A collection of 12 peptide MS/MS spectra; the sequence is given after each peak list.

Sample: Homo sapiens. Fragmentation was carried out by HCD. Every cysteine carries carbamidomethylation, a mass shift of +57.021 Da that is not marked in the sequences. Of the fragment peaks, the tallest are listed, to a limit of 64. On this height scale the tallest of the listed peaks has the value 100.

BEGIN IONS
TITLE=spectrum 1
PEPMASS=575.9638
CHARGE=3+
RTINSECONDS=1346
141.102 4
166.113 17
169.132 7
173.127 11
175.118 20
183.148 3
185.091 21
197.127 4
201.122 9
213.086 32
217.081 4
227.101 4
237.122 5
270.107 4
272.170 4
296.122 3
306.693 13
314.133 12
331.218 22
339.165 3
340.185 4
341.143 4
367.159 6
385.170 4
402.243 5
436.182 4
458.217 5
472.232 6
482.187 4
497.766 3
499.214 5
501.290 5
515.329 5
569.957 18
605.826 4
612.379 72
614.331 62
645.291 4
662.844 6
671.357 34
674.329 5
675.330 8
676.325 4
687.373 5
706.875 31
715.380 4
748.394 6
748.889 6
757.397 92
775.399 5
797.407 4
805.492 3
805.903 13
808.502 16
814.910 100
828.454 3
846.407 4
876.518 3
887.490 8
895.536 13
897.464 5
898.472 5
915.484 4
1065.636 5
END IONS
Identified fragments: 175.118 -> y1 +R | 331.218 -> y2 +R | 166.113 -> y2^2+ | 775.399 -> y6 | 501.290 -> y8^2+ +LI | 614.331 -> y10^2+ +PE | 671.357 -> y11^2+ +N | 706.875 -> y12^2+ +A | 757.397 -> y13^2+ +T | 814.910 -> y14^2+ +D | 213.086 -> b2 +PD | 314.133 -> b3 +T | 385.170 -> b4 +A | 499.214 -> b5 +N | 645.291 -> y5-17 | 605.826 -> y10-17^2+ | 662.844 -> y11-17^2+ | 748.394 -> y13-18^2+ | 748.889 -> y13-17^2+ | 805.903 -> y14-18^2+ | 296.122 -> b3-18 | 367.159 -> b4-18 | 482.187 -> b5-17 | 185.091 -> a2 | 569.957 -> precursor-18^3+ | 173.127 -> internal-LS-28 | 201.122 -> internal-LS | 217.081 -> internal-DT | 227.101 -> internal-PE | 340.185 -> internal-PEL | 341.143 -> internal-NPE
Ranked matches: {"PDTANPELILSEDRR": "near certain"}
PTMs: none
Species: Homo sapiens

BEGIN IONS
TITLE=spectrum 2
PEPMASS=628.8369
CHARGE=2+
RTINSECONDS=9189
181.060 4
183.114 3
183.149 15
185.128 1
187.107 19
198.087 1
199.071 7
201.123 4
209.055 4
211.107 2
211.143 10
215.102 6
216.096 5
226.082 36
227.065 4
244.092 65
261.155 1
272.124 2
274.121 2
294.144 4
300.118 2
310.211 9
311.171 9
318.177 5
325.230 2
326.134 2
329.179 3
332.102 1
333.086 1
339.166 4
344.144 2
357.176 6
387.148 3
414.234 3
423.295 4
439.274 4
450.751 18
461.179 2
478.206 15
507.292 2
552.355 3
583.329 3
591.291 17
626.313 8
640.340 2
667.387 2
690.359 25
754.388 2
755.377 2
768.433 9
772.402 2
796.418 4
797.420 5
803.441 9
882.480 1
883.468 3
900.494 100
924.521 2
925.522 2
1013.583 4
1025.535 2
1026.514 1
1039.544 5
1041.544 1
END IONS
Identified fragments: 261.155 -> y2 +NK | 318.177 -> y3 +G | 478.206 -> y4 +C | 591.291 -> y5 +L | 690.359 -> y6 +V | 803.441 -> y7 +I | 900.494 -> y8 +P | 450.751 -> y8^2+ | 1013.583 -> y9 +I | 507.292 -> y9^2+ | 244.092 -> b2 +EN | 357.176 -> b3 +I | 461.179 -> y4-17 | 883.468 -> y8-17 | 226.082 -> b2-18 | 227.065 -> b2-17 | 339.166 -> b3-18 | 216.096 -> a2 | 329.179 -> a3 | 183.149 -> internal-IP-28 | 211.143 -> internal-IP | 274.121 -> internal-LC | 310.211 -> internal-PIV | 332.102 -> internal-CGN | 423.295 -> internal-IPIV | 583.329 -> internal-PIVLC
Ranked matches: {"ENIPIVLCGNK": "near certain"}
PTMs: only the fixed ones
Species: Homo sapiens

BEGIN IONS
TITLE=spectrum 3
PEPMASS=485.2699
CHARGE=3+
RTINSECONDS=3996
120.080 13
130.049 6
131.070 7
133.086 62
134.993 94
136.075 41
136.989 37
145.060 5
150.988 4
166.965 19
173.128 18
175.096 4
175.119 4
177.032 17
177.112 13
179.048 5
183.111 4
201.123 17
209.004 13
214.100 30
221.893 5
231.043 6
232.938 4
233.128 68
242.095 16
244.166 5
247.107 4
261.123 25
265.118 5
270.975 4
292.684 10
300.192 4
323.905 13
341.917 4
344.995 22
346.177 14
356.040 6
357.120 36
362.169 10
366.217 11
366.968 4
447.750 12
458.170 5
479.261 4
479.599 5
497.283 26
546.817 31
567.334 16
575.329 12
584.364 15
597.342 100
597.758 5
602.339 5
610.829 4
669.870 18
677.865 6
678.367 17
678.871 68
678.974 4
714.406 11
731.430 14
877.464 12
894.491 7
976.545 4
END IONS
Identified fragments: 175.119 -> y1 +R | 584.364 -> y5 | 292.684 -> y5^2+ | 731.430 -> y6 +F | 366.217 -> y6^2+ | 894.491 -> y7 +Y | 447.750 -> y7^2+ | 497.283 -> y8^2+ +V | 546.817 -> y9^2+ +V | 597.342 -> y10^2+ +T | 678.871 -> y11^2+ +Y | 261.123 -> b2 +PY | 362.169 -> b3 +T | 567.334 -> y5-17 | 714.406 -> y6-17 | 877.464 -> y7-17 | 976.545 -> y8-17 | 669.870 -> y11-18^2+ | 233.128 -> a2 | 479.261 -> precursor-18^3+ | 479.599 -> precursor-17^3+ | 173.128 -> internal-TV-28 | 183.111 -> internal-TV-18 | 201.123 -> internal-TV | 247.107 -> internal-YT-18 | 265.118 -> internal-YT | 300.192 -> internal-TVV | 120.080 -> Imm-F | 136.075 -> Imm-Y
Ranked matches: {"PYTVVYFPVRGR": "near certain"}
PTMs: none
Species: Homo sapiens

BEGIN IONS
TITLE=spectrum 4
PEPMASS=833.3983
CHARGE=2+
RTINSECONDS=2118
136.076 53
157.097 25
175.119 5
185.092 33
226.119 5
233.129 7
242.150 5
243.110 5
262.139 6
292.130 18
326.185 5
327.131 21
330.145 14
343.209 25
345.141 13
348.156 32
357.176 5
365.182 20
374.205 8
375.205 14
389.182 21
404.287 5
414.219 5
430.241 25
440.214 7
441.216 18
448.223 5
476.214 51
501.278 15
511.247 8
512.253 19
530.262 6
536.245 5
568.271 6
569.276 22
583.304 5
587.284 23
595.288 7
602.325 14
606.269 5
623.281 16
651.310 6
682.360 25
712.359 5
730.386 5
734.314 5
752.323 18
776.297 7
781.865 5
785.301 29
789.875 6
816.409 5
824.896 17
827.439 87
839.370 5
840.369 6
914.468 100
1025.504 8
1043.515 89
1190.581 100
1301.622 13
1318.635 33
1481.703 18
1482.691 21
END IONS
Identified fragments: 175.119 -> y1 +R | 343.209 -> y3 +PA | 430.241 -> y4 +S | 501.278 -> y5 +A | 602.325 -> y6 +T | 730.386 -> y7 +Q | 827.439 -> y8 +P | 414.219 -> y8^2+ | 914.468 -> y9 +S | 1043.515 -> y10 +E | 1190.581 -> y11 +F | 1318.635 -> y12 +Q | 1481.703 -> y13 +Y | 789.875 -> y14^2+ +P | 185.092 -> b2 +SP | 348.156 -> b3 +Y | 476.214 -> b4 +Q | 623.281 -> b5 +F | 752.323 -> b6 +E | 326.185 -> y3-17 | 1025.504 -> y10-18 | 587.284 -> y11-17^2+ | 1301.622 -> y12-17 | 651.310 -> y12-17^2+ | 330.145 -> b3-18 | 734.314 -> b6-18 | 157.097 -> a2 | 448.223 -> a4 | 595.288 -> a5 | 226.119 -> internal-PQ | 292.130 -> internal-YQ | 357.176 -> internal-TASP | 389.182 -> internal-PYQ | 136.076 -> Imm-Y
Ranked matches: {"SPYQFESPQTASPAR": "near certain"}
PTMs: none
Species: Homo sapiens

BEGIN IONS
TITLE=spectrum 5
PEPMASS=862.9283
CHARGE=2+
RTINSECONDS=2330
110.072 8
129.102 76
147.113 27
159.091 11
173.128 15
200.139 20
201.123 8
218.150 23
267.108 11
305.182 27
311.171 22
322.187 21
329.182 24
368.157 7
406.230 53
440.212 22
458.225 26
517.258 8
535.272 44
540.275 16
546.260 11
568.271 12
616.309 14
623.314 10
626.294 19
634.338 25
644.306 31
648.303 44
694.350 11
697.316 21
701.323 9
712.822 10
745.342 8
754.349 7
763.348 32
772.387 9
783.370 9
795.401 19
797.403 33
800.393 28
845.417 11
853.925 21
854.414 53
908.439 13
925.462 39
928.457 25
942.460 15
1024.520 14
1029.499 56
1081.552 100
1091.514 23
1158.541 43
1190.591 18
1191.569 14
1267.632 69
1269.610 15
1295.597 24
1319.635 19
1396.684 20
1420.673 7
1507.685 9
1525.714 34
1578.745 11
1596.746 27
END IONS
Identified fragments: 147.113 -> y1 +K | 218.150 -> y2 +A | 305.182 -> y3 +S | 406.230 -> y4 +T | 535.272 -> y5 +E | 634.338 -> y6 +V | 797.403 -> y7 +Y | 925.462 -> y8 +Q | 1081.552 -> y10 +GV | 1267.632 -> y11 +W | 1396.684 -> y12 +E | 1525.714 -> y13 +E | 1596.746 -> y14 +A | 200.139 -> b2 +KA | 329.182 -> b3 +E | 458.225 -> b4 +E | 644.306 -> b5 +W | 701.323 -> b6 +G | 800.393 -> b7 +V | 928.457 -> b8 +Q | 1091.514 -> b9 +Y | 546.260 -> b9^2+ | 1190.591 -> b10 +V | 1319.635 -> b11 +E | 1420.673 -> b12 +T | 754.349 -> b13^2+ +S | 1578.745 -> b14 +A | 129.102 -> y1-18 | 201.123 -> y2-17 | 517.258 -> y5-18 | 908.439 -> y8-17 | 311.171 -> b3-18 | 440.212 -> b4-18 | 626.294 -> b5-18 | 783.370 -> b7-17 | 616.309 -> a5 | 853.925 -> precursor-18^2+ | 854.414 -> precursor-17^2+ | 159.091 -> Imm-W
Ranked matches: {"KAEEWGVQYVETSAK": "near certain"}
PTMs: none
Species: Homo sapiens
Probable co-eluting peptide: SITEHESFTATAEFR (2+), giving 322.187 -> y2 | 568.271 -> b5 | 623.314 -> y5 | 694.350 -> y6 | 697.316 -> b6 | 795.401 -> y7 | 1029.499 -> y9 | 1158.541 -> y10 | 1295.597 -> y11

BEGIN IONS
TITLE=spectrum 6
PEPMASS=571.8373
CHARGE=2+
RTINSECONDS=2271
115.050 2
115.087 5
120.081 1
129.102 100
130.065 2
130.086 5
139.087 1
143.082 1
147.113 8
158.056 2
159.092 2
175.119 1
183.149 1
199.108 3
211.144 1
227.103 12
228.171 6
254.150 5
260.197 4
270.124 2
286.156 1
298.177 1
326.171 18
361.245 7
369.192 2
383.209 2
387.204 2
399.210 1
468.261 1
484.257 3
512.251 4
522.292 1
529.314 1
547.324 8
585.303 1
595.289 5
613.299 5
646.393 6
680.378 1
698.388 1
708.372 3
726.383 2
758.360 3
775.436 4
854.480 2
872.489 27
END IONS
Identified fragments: 147.113 -> y1 +K | 260.197 -> y2 +L | 361.245 -> y3 +T | 547.324 -> y4 +W | 646.393 -> y5 +V | 775.436 -> y6 +E | 872.489 -> y7 +P | 143.082 -> b1 +(carb)-V | 129.102 -> y1-18 | 130.086 -> y1-17 | 529.314 -> y4-18 | 854.480 -> y7-18 | 254.150 -> b2-17 | 115.087 -> a1 | 326.171 -> internal-PEV | 369.192 -> internal-VWT-18 | 387.204 -> internal-VWT | 512.251 -> internal-PEVW | 613.299 -> internal-PEVWT | 726.383 -> internal-PEVWTL | 159.092 -> Imm-W
Ranked matches: {"(carb)-VKPEVWTLK": "very likely"}
PTMs: carbamylation on the N-terminus
Species: Homo sapiens

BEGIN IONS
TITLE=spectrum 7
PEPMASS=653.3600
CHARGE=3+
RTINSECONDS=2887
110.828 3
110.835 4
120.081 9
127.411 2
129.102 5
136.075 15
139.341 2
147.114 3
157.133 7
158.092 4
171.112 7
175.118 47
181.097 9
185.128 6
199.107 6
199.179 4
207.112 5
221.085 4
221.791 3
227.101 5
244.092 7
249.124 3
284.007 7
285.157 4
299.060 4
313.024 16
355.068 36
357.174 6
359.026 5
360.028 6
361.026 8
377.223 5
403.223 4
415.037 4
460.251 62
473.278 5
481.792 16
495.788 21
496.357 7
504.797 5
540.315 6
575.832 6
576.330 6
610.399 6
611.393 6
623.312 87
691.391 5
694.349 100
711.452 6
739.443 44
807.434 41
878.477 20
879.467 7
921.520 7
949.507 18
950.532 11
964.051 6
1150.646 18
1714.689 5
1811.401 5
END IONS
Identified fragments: 175.118 -> y1 +R | 403.223 -> y3 +LD | 460.251 -> y4 +G | 623.312 -> y5 +Y | 694.349 -> y6 +A | 807.434 -> y7 +I | 878.477 -> y8 +A | 949.507 -> y9 +A | 496.357 -> b4 | 610.399 -> b5 +N | 739.443 -> b6 +E | 504.797 -> b9^2+ +PTA | 540.315 -> b10^2+ +A | 1150.646 -> b11 +A | 575.832 -> b11^2+ | 158.092 -> y1-17 | 495.788 -> b9-18^2+ | 711.452 -> a6 | 157.133 -> internal-AI-28 | 171.112 -> internal-GL | 181.097 -> internal-PT-18 | 185.128 -> internal-AI | 199.107 -> internal-PT | 227.101 -> internal-EP | 244.092 -> internal-NE | 357.174 -> internal-INE | 136.075 -> Imm-Y | 576.330 -> b11^2+ 13C
Ranked matches: {"LRIINEPTAAAIAYGLDR isolated at M+1": "very likely"}
PTMs: none

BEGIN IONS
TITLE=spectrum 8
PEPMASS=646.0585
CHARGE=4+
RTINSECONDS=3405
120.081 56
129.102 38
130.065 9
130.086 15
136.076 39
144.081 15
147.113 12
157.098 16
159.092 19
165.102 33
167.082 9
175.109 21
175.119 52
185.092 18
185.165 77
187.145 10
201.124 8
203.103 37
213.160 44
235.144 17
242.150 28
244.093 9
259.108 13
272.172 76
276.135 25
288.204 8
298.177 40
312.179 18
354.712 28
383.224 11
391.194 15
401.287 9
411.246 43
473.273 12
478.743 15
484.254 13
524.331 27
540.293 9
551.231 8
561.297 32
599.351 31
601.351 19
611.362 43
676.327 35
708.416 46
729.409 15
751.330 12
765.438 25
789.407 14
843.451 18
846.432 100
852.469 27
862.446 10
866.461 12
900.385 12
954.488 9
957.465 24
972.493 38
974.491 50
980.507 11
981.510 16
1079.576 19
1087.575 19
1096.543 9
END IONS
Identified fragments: 175.119 -> y1 +R | 312.179 -> y2 +H | 411.246 -> y3 +V | 524.331 -> y4 +I | 611.362 -> y5 +S | 708.416 -> y6 +P | 354.712 -> y6^2+ | 765.438 -> y7 +G | 383.224 -> y7^2+ | 852.469 -> y8 +S | 981.510 -> y9 +E | 1096.543 -> y10 +D | 276.135 -> b2 +FQ | 551.231 -> b4 +QM(ox) | 259.108 -> b2-17 | 900.385 -> b14-17^2+ | 298.177 -> internal-PSI | 120.081 -> Imm-F | 136.076 -> Imm-Y | 159.092 -> Imm-W
Ranked matches: {"FQQM(ox)WISKQEYDESGPSIVHR": "near certain"}
PTMs: oxidation on M4

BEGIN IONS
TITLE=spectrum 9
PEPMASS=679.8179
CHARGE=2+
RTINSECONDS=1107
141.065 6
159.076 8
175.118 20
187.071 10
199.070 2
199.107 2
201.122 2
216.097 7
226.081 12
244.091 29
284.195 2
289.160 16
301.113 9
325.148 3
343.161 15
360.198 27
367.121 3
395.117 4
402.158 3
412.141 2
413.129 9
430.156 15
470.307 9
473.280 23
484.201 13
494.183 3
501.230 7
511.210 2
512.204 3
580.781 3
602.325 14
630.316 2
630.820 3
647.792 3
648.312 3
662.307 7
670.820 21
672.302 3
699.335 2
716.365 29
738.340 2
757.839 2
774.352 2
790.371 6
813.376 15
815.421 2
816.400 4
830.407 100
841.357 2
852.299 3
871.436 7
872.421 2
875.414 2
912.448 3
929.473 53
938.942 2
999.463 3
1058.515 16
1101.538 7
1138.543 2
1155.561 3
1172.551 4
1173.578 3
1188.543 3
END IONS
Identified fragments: 175.118 -> y1 +R | 289.160 -> y2 +N | 360.198 -> y3 +A | 473.280 -> y4 +L | 602.325 -> y5 +E | 716.365 -> y6 +N | 830.407 -> y7 +N | 929.473 -> y8 +V | 1058.515 -> y9 +E | 1172.551 -> y10 +N | 187.071 -> b2 +GE | 301.113 -> b3 +N | 430.156 -> b4 +E | 699.335 -> y6-17 | 813.376 -> y7-17 | 912.448 -> y8-17 | 412.141 -> b4-18 | 413.129 -> b4-17 | 511.210 -> b5-18 | 159.076 -> a2 | 402.158 -> a4 | 216.097 -> internal-EN-28 | 226.081 -> internal-EN-18 | 244.091 -> internal-EN | 325.148 -> internal-NEV-18 | 343.161 -> internal-NEV
Ranked matches: {"GENEVNNELANR": "near certain"}
PTMs: none
Species: Homo sapiens

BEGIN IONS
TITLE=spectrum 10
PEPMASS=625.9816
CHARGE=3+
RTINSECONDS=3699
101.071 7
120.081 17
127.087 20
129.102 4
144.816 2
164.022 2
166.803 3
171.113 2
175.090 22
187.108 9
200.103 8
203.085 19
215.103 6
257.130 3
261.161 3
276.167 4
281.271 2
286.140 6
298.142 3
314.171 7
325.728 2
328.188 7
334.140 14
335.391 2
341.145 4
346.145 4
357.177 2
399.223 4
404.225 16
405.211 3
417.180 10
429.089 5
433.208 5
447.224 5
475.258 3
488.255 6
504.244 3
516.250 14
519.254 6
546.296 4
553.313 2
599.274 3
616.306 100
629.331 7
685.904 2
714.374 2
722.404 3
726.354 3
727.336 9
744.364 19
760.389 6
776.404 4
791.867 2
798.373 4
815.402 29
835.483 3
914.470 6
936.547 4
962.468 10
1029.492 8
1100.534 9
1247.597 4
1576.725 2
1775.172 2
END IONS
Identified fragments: 276.167 -> y2 +TR | 404.225 -> y3 +Q | 519.254 -> y4 +D | 616.306 -> y5 +P | 744.364 -> y6 +Q | 815.402 -> y7 +A | 914.470 -> y8 +V | 1029.492 -> y9 +D | 1100.534 -> y10 +A | 1247.597 -> y11 +F | 203.085 -> b2 +AM | 417.180 -> b4 +VD | 516.250 -> b5 +V | 629.331 -> b6 +I | 776.404 -> b7 +F | 962.468 -> b9 +AD | 599.274 -> y5-17 | 726.354 -> y6-18 | 727.336 -> y6-17 | 798.373 -> y7-17 | 175.090 -> a2 | 488.255 -> a5 | 171.113 -> internal-VA | 187.108 -> internal-VD-28 | 200.103 -> internal-AQ | 215.103 -> internal-VD | 261.161 -> internal-IF | 286.140 -> internal-ADV | 314.171 -> internal-VDV | 328.188 -> internal-DVI | 334.140 -> internal-FAD | 341.145 -> internal-QPD | 346.145 -> internal-MVD | 357.177 -> internal-ADVA | 433.208 -> internal-FADV | 447.224 -> internal-IFAD | 475.258 -> internal-DVIF | 101.071 -> Imm-Q | 120.081 -> Imm-F
Ranked matches: {"AMVDVIFADVAQPDQTR": "near certain"}
PTMs: none
Species: Homo sapiens

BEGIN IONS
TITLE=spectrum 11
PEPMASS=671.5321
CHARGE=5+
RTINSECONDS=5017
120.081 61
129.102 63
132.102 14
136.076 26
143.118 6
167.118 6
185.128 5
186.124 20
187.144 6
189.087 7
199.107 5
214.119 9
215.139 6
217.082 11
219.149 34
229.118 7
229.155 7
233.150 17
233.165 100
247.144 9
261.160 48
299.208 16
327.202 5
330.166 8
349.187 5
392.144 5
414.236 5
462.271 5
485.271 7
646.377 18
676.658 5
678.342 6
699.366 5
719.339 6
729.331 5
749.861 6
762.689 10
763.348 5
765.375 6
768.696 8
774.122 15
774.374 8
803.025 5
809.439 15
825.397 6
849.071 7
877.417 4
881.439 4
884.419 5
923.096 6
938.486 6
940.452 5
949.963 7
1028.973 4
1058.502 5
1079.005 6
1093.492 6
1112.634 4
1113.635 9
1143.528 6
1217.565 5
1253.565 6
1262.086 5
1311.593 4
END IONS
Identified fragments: 132.102 -> y1 +I | 233.150 -> y2 +T | 646.377 -> y6 | 809.439 -> y7 +Y | 938.486 -> y8 +E | 881.439 -> y14^2+ | 949.963 -> y15^2+ +H | 923.096 -> y22^3+ | 261.160 -> b2 +LF | 849.071 -> b21^3+ | 215.139 -> y2-18 | 330.166 -> y3-18 | 1311.593 -> y21-17^2+ | 414.236 -> b8-17^2+ | 233.165 -> a2 | 186.124 -> internal-GK | 189.087 -> internal-DT-28 | 214.119 -> internal-VGG | 217.082 -> internal-DT | 219.149 -> internal-FV-28 | 229.118 -> internal-ID | 247.144 -> internal-FV | 299.208 -> internal-GIK | 327.202 -> internal-VGGI | 349.187 -> internal-YGK | 462.271 -> internal-YGKI | 120.081 -> Imm-F | 136.076 -> Imm-Y
Ranked matches: {"LFVGGIKEDTEEHHLRDYFEEYGKIDTI": "very likely"}
PTMs: none
Species: Homo sapiens

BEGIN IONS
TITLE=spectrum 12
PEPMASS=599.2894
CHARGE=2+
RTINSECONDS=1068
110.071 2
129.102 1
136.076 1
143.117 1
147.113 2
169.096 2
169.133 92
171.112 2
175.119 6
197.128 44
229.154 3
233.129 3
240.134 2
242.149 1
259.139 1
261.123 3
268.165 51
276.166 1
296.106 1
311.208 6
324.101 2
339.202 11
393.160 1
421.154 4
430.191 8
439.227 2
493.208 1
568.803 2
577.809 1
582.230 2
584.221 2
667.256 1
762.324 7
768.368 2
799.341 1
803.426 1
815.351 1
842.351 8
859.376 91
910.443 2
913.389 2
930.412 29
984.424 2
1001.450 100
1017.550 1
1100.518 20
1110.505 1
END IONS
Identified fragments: 175.119 -> y1 +R | 276.166 -> y2 +T | 439.227 -> y3 +Y | 762.324 -> y5 +YC | 859.376 -> y6 +P | 430.191 -> y6^2+ | 930.412 -> y7 +A | 1001.450 -> y8 +A | 1100.518 -> y9 +V | 197.128 -> b2 +PV | 268.165 -> b3 +A | 339.202 -> b4 +A | 259.139 -> y2-17 | 582.230 -> y4-17 | 842.351 -> y6-17 | 913.389 -> y7-17 | 984.424 -> y8-17 | 169.133 -> a2 | 311.208 -> a4 | 143.117 -> internal-VA-28 | 169.096 -> internal-AP | 171.112 -> internal-VA | 233.129 -> internal-PY-28 | 240.134 -> internal-AAP | 242.149 -> internal-VAA | 261.123 -> internal-PY | 296.106 -> internal-YC-28 | 324.101 -> internal-YC | 421.154 -> internal-PYC | 584.221 -> internal-PYCY | 136.076 -> Imm-Y
Ranked matches: {"PVAAPYCYTR": "near certain"}
PTMs: only the fixed ones
Species: Homo sapiens